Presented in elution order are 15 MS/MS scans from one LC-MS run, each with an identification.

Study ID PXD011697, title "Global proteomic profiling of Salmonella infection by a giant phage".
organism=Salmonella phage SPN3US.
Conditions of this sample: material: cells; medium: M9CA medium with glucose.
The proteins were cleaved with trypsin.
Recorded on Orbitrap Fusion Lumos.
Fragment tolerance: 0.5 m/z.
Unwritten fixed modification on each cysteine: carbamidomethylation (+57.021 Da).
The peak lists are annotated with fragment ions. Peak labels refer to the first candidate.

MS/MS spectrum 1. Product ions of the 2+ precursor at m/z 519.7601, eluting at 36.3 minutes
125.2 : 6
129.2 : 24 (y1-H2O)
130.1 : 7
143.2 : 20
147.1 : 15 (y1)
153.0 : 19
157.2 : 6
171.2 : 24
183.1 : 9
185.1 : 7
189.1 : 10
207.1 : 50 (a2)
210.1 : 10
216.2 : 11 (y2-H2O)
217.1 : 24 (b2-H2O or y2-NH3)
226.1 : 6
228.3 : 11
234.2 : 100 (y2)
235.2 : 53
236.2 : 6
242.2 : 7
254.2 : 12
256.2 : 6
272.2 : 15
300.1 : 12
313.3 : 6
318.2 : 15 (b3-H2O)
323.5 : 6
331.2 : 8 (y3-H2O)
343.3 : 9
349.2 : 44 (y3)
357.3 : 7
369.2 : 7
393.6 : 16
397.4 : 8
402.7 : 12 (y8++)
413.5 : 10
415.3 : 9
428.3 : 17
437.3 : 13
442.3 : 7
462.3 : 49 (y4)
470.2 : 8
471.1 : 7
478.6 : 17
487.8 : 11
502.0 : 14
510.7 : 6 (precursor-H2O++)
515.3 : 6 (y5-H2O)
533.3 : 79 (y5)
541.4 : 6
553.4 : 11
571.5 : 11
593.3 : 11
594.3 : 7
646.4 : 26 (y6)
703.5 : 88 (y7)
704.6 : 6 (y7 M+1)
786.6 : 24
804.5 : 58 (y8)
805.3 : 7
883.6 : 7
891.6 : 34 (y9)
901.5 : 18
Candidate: M[+15.9949]STGLALDSK
Confidence in the match: 99%
Mass error: -0.6 ppm
Bond coverage: 9 of 9
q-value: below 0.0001

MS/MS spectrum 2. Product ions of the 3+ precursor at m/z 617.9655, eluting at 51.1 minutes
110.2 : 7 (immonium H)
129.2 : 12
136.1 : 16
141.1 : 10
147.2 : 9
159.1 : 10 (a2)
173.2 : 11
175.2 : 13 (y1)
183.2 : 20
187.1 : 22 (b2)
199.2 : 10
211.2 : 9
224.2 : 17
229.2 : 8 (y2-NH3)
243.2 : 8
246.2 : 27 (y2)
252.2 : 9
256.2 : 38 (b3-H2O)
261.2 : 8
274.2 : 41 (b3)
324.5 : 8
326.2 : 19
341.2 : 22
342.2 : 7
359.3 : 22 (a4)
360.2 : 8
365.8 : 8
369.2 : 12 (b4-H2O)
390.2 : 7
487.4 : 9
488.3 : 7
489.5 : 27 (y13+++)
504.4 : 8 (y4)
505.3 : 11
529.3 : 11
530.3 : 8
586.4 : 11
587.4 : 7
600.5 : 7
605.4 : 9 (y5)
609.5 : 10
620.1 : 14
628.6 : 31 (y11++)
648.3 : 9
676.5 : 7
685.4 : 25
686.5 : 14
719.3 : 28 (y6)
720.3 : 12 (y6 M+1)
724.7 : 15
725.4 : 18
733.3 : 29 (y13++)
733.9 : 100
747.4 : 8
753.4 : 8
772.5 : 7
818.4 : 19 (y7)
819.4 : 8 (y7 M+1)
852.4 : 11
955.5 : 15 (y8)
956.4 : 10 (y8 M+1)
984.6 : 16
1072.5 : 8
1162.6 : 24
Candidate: ADSLPLDANHVNTEEAR
Confidence in the match: 99%
Mass error: -0.6 ppm
Bond coverage: 11 of 16
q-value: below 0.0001

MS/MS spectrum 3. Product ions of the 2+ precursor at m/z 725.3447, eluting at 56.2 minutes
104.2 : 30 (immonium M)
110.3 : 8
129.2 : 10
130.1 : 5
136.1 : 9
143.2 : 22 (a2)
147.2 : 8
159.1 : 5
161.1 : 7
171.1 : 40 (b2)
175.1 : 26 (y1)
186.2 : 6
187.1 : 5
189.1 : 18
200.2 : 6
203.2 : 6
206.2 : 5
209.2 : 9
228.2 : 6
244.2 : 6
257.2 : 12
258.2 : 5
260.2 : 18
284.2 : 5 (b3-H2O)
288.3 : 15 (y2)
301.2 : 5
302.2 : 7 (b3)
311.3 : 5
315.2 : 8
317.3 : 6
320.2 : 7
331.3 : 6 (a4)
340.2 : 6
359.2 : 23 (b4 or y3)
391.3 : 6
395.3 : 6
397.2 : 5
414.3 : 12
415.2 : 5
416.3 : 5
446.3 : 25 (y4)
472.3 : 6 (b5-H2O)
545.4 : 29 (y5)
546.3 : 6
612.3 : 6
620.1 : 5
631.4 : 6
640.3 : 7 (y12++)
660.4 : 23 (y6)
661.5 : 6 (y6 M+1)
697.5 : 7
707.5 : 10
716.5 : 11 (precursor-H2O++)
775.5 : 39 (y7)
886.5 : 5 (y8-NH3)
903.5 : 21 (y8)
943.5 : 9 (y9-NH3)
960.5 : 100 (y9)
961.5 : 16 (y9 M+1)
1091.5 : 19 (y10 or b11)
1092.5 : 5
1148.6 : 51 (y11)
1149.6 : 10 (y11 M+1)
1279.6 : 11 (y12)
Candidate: VAMGMGQDDVSALR
Confidence in the match: 99%
Mass error: -0.2 ppm
Bond coverage: 10 of 13
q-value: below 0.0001

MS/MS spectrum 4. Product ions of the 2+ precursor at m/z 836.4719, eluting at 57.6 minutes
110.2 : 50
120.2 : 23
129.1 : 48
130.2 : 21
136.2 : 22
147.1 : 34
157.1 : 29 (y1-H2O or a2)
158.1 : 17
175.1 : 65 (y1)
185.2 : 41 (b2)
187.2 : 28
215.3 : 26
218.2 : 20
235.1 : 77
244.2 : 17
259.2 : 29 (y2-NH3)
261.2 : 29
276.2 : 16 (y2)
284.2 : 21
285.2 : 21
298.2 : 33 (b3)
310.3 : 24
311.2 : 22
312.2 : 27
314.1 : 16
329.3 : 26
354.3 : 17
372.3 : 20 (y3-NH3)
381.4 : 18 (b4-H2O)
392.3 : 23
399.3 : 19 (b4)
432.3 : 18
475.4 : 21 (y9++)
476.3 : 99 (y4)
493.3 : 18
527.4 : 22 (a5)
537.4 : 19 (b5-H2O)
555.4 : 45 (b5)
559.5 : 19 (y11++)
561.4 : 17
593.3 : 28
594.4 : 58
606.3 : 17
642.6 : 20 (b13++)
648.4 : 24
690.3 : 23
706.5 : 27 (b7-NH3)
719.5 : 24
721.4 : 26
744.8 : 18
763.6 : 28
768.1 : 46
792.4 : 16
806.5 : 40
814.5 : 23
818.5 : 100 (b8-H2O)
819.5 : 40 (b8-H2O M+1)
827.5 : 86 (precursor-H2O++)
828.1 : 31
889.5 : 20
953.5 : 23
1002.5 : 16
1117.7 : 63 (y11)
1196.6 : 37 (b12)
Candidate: ALLTRPAISASDSITR
Confidence in the match: 99%
Mass error: -1.4 ppm
Bond coverage: 9 of 15
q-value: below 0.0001

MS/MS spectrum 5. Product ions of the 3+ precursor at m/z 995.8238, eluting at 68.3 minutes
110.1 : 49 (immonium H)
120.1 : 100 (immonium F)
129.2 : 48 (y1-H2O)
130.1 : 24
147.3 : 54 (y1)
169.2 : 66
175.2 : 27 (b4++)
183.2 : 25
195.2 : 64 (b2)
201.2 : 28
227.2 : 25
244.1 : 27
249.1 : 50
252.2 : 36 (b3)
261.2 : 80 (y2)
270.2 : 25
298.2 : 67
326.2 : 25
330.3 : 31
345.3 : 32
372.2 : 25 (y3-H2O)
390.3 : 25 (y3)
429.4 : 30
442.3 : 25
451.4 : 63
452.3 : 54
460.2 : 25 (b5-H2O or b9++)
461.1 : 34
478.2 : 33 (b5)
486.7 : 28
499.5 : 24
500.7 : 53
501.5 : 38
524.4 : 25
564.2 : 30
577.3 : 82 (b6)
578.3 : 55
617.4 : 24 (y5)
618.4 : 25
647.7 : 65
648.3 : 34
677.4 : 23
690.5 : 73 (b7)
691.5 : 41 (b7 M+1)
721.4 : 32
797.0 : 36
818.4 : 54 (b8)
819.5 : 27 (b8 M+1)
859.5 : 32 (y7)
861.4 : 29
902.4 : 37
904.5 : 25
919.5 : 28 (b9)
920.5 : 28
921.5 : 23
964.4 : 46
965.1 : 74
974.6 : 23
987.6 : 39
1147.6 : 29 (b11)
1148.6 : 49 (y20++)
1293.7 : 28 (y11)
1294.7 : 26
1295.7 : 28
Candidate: HGGPEVLQTVEFTPAEPAEHEIQVENK
Confidence in the match: 99%
Mass error: -0.7 ppm
Bond coverage: 15 of 26
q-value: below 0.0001

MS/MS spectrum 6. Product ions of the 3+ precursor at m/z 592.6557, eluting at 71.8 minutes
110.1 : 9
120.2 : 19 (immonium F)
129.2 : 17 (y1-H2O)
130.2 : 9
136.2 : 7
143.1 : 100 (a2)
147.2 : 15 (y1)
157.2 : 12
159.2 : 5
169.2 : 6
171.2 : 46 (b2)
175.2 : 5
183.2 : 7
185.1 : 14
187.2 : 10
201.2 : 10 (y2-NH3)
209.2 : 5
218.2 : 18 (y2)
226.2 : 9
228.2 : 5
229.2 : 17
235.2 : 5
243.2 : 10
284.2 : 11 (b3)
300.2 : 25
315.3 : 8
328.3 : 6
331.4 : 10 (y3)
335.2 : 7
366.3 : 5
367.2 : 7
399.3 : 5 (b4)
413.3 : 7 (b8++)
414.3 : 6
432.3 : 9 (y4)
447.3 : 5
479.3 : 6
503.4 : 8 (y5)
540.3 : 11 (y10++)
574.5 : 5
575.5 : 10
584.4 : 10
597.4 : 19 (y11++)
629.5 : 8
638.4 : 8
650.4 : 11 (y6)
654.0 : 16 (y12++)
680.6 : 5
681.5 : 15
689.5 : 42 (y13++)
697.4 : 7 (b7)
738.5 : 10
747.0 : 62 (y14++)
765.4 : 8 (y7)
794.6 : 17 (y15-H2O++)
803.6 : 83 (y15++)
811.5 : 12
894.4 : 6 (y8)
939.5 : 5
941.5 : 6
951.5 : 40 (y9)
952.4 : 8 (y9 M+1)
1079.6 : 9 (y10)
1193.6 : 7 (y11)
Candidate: AVLDALNKGEDFATLAK
Confidence in the match: 99%
Mass error: -0.7 ppm
Bond coverage: 15 of 16
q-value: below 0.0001

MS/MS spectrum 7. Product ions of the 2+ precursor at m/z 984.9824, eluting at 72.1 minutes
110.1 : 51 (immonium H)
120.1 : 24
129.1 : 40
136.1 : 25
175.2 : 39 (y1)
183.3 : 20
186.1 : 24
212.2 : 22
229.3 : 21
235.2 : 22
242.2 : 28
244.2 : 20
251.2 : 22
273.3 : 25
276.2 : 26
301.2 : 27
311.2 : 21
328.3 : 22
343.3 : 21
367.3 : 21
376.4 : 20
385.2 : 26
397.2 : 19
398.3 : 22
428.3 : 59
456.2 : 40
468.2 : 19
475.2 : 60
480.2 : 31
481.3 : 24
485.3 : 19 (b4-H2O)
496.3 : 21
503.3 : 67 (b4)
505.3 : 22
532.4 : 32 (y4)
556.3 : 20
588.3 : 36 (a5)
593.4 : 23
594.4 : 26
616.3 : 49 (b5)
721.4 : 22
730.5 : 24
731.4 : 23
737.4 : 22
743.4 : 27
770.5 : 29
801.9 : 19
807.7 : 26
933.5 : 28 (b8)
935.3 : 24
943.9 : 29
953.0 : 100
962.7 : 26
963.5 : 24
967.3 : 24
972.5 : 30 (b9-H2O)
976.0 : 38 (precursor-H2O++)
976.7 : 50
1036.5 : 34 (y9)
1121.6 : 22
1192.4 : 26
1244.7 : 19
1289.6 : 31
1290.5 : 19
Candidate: FAFHITTDGGDKFPLM[+15.9949]R
Confidence in the match: 90%
Mass error: -3.1 ppm
Bond coverage: 5 of 16
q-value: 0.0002

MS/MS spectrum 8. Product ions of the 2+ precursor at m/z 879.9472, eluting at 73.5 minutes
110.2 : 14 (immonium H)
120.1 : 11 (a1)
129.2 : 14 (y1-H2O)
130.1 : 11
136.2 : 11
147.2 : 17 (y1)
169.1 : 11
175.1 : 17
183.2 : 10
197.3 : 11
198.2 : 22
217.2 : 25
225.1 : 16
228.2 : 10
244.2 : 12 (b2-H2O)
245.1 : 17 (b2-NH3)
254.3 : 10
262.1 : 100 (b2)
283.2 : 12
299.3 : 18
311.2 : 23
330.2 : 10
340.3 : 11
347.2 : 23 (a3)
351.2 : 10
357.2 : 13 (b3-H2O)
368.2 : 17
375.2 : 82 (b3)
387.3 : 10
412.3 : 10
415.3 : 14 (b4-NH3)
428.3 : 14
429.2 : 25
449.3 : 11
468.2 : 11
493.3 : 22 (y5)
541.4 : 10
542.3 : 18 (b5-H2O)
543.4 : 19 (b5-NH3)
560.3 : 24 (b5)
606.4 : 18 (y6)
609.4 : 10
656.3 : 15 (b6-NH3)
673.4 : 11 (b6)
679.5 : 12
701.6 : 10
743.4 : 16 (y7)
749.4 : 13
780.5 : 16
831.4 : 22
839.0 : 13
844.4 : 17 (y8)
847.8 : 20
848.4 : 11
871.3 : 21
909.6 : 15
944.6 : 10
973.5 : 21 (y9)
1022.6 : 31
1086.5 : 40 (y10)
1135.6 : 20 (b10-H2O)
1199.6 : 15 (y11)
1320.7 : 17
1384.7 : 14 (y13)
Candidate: M[+15.9949]NIGQILETHLGM[+15.9949]AAK
Confidence in the match: 99%
Mass error: -0.3 ppm
Bond coverage: 10 of 15
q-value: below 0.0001

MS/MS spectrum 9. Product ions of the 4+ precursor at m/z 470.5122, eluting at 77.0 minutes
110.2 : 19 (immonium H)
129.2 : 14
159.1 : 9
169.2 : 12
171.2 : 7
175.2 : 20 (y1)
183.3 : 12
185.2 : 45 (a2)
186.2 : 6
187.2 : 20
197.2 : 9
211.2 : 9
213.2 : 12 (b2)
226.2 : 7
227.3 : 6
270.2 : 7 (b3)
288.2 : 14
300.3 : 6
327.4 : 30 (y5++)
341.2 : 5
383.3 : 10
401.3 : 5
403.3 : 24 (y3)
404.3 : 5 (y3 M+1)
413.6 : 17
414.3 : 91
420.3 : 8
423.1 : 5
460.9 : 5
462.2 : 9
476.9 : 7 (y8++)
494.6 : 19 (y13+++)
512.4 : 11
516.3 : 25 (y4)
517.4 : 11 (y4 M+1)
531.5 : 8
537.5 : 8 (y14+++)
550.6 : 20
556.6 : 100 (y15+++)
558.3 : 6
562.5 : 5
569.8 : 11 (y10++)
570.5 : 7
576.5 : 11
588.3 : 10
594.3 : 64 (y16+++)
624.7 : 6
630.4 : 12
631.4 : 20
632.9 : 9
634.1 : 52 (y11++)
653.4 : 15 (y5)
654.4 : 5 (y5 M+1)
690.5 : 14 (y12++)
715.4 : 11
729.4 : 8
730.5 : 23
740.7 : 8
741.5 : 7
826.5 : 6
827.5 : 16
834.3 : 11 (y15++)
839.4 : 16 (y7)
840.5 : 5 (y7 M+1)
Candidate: VLGETIKDALGEHILDR
Confidence in the match: 99%
Mass error: -0.7 ppm
Bond coverage: 13 of 16
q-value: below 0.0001

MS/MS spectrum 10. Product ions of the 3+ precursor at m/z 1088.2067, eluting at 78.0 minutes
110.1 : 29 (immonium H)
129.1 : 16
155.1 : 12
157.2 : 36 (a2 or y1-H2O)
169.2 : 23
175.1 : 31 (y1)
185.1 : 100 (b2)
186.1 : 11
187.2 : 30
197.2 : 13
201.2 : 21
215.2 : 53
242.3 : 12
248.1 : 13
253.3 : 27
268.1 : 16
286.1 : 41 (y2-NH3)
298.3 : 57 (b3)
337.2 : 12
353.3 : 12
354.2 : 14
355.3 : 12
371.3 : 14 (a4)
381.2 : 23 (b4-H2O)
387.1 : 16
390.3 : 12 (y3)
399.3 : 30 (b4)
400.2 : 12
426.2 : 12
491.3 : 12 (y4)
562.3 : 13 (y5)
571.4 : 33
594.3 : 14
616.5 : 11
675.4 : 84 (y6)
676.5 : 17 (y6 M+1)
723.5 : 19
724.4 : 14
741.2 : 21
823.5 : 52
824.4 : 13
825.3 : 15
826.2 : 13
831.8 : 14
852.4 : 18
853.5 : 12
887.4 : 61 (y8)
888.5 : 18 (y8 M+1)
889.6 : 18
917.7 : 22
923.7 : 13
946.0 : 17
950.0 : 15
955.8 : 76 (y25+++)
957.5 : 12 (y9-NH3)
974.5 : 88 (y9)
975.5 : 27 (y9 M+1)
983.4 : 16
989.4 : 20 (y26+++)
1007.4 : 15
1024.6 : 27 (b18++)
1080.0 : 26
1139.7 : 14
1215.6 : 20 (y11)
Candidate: LALTPMGTQAHEWFQAHQQISPDLATSQR
Confidence in the match: 99%
Mass error: -0.2 ppm
Bond coverage: 11 of 28
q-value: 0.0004

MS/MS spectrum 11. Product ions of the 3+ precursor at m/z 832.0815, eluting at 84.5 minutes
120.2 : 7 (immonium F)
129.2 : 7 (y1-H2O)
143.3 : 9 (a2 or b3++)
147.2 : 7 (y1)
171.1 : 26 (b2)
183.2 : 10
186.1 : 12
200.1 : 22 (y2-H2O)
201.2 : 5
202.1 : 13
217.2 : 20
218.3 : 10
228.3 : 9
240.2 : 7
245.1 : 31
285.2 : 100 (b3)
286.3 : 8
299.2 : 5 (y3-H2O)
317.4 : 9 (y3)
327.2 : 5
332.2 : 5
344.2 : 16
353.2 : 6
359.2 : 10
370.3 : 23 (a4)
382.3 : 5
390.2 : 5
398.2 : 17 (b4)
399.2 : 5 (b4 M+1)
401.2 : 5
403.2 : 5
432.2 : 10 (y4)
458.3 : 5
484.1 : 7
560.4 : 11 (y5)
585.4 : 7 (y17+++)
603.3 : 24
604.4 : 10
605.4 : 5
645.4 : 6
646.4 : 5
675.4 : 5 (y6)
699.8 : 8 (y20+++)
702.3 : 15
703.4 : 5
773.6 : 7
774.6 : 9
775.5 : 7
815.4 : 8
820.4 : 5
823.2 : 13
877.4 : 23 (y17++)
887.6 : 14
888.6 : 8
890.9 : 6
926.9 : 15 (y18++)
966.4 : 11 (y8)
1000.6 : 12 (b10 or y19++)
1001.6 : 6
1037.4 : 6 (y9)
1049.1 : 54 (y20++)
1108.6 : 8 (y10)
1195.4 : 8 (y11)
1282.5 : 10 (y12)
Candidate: VANLPFVGSDVLSSAACMDKDVAK
Confidence in the match: 99%
Mass error: -0.7 ppm
Bond coverage: 15 of 23
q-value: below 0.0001

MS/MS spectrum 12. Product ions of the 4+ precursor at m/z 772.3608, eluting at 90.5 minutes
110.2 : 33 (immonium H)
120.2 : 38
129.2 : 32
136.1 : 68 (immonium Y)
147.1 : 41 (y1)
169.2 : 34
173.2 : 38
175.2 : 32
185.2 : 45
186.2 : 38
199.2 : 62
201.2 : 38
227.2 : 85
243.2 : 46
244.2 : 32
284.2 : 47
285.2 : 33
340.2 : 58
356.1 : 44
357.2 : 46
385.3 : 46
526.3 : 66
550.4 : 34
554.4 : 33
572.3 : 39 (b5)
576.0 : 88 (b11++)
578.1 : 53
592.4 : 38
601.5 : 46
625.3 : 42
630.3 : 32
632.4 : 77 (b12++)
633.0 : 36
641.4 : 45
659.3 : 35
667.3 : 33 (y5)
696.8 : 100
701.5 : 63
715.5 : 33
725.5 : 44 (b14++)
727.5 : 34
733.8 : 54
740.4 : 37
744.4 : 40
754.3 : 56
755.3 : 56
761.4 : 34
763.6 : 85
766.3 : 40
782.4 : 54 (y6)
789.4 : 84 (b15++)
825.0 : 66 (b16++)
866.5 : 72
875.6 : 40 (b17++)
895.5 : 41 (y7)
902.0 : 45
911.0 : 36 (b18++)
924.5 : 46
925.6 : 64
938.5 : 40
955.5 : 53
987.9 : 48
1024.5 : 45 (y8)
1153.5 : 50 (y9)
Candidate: HM[+15.9949]TADAAAHEVIEGQATALEELDDEYLK
Confidence in the match: 99%
Mass error: -1.5 ppm
Bond coverage: 14 of 27
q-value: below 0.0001

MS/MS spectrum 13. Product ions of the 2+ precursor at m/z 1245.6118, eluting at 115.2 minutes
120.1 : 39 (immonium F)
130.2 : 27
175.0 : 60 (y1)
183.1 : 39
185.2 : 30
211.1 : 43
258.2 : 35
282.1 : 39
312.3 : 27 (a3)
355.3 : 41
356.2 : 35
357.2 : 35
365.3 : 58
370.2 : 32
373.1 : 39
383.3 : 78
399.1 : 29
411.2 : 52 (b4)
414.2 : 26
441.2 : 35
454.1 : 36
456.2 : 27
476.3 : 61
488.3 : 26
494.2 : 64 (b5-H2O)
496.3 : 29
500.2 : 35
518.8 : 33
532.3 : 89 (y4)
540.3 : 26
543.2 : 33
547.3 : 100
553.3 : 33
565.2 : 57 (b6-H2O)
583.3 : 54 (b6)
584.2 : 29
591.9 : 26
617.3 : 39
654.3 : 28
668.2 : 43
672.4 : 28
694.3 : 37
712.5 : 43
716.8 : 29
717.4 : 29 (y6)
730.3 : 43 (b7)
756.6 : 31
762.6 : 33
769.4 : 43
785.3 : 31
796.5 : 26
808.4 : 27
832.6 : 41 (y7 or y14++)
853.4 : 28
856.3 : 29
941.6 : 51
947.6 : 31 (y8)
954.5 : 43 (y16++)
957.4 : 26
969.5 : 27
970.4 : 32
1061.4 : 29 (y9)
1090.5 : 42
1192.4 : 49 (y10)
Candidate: EPLATAFPLMNLMNDDGQPLFR
Confidence in the match: 90%
Mass error: +0.3 ppm
Bond coverage: 9 of 21
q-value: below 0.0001

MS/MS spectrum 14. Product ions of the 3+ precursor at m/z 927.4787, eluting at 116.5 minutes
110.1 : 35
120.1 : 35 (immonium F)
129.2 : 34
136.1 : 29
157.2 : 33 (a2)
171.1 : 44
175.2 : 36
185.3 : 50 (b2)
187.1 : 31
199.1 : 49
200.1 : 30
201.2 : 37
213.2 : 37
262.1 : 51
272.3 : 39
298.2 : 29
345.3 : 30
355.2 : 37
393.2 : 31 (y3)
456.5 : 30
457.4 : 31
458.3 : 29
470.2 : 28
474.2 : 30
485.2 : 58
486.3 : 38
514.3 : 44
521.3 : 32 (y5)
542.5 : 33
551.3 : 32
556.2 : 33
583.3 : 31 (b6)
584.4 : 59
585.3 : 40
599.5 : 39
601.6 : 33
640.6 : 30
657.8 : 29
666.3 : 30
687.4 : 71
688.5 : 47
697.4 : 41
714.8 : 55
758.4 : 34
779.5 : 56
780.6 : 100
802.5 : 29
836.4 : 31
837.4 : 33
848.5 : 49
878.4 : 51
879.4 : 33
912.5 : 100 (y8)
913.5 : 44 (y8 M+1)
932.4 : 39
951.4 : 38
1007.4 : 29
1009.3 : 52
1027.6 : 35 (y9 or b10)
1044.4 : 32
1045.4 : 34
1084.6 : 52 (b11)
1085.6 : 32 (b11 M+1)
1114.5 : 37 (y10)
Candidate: ALAQQATETLGLVVGDVSDPFFGAM[+15.9949]VK
Confidence in the match: 90%
Mass error: +1.5 ppm
Bond coverage: 7 of 26
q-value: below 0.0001

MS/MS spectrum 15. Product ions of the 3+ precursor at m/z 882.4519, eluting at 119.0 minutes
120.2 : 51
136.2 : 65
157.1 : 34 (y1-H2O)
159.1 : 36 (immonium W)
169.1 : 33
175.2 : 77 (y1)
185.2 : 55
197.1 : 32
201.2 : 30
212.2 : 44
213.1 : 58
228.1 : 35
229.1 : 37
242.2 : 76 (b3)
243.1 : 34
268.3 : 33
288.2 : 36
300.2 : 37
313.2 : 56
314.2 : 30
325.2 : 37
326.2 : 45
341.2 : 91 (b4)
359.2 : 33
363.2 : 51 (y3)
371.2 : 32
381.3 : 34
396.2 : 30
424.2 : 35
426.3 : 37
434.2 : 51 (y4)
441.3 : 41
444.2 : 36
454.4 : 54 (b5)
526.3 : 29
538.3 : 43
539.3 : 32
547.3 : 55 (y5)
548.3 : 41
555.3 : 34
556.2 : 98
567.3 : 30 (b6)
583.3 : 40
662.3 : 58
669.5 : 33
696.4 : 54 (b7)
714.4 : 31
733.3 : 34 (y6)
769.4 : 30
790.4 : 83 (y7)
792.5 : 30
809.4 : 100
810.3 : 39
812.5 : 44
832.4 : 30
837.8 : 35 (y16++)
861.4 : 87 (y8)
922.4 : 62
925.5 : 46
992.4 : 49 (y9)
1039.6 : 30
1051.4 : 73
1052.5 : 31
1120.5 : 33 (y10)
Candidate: GALVILESTSPVGATEQMAGWLAGMR
Confidence in the match: 99%
Mass error: -0.5 ppm
Bond coverage: 15 of 25
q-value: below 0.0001